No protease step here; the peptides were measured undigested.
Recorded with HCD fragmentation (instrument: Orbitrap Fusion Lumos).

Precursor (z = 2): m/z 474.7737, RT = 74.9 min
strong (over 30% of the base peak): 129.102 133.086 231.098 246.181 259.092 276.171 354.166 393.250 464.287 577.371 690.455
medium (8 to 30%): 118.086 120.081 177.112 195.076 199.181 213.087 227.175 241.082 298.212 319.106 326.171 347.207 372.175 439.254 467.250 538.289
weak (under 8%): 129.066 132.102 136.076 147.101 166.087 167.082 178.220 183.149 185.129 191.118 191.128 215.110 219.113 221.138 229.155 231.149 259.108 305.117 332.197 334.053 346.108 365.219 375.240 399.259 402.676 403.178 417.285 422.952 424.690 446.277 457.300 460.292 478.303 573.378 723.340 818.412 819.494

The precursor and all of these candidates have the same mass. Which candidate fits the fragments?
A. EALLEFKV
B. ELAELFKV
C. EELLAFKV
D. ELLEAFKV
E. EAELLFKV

The peptide is EELLAFKV (C).

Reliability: 0.99
Peak labels: 464.29 (y4), 246.18 (y2), 577.37 (y5), 259.09 (b2), 276.17 (int(FK)), 393.25 (y3), 354.17 (b3-H2O), 231.10 (a2), 690.46 (y6), 241.08 (b2-H2O), 467.25 (b4-H2O), 199.18 (int(LL-CO)), 120.08 (imm(F)), 298.21 (int(LLA)), 372.18 (b3), 227.18 (int(LL)), 347.21 (int(AFK)), 538.29 (b5-H2O), 118.09 (y1), 229.16 (y2-NH3), 332.20 (int(LAF)), 446.28 (y4-H2O), 185.13 (int(LA)), 191.12 (int(AF-CO)), 219.11 (int(AF)), 460.29 (int(LAFK)), 819.49 (y7), 375.24 (y3-H2O)